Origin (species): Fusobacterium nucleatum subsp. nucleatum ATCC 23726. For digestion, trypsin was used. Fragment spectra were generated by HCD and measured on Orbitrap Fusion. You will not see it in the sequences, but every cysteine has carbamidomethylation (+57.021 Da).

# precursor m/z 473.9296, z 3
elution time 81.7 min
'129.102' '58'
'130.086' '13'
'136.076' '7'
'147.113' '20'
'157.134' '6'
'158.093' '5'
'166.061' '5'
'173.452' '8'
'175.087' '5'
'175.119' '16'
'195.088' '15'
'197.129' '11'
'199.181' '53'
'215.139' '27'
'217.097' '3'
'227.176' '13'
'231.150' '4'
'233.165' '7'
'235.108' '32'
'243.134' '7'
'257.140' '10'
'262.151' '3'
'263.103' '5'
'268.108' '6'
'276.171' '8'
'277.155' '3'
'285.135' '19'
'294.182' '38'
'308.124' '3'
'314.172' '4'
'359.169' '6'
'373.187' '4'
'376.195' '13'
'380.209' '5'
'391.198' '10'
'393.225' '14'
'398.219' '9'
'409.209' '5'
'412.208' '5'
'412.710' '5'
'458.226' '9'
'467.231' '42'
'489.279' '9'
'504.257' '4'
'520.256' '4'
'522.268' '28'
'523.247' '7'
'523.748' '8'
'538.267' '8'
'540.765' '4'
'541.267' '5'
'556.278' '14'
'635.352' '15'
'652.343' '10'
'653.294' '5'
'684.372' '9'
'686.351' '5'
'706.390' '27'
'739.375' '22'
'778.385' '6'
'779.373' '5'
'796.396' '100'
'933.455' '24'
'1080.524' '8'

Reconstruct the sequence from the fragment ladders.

The precursor at m/z 473.9296, charge 3+, has a neutral mass of 1418.767 Da.

Reading the y ions from the C-terminus, with water plus a proton (19.018) as the start:
y1 175.119: +156.101 = R
y2 262.151: +87.032 = S
y3 376.195: +114.044 = N
y4 489.279: +113.084 = L/I
y5 652.343: +163.064 = Y
y6 739.375: +87.032 = S
y7 796.396: +57.021 = G
y8 933.455: +137.059 = H
y9 1080.524: +147.069 = F
Spacing between the final y ion and MH+: 339.25 = an unassigned stretch

What the steps support is {339.25}FHGSYLNSR; they leave the rest open. Any L could be I.

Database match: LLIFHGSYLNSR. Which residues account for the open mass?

- LLI: calculated 339.252, observed 339.25
The whole peptide comes to 1418.767 Da, against 1418.767 measured.

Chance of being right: 0.99
Peak assignments:
- 796.396: y7+
- 199.181: a2+
- 467.231: y8++
- 933.455: y8+
- 739.375: y6+
- 285.135: int FH
- 175.119: y1+
- 195.088: int HG
- 227.176: b2+
- 376.195: y3+
- 257.140: int FH-CO
- 652.343: y5+
- 489.279: y4+
- 458.226: y8-H2O++
- 398.219: int IFH
- 1080.524: y9+
- 136.076: immonium Y
- 778.385: y7-H2O+
- 359.169: y3-NH3+
- 779.373: y7-NH3+
- 158.093: y1-NH3+
- 540.765: y9++
- 262.151: y2+
- 277.155: int YL
- 308.124: int GSY
Probably co-isolated: DFKFDFK [z=2] - y1+ 147.113, b2+ 263.103, y2+ 294.182, b3+ 391.198, y3+ 409.209, b4+ 538.267, y4+ 556.278, b5+ 653.294, y5+ 684.372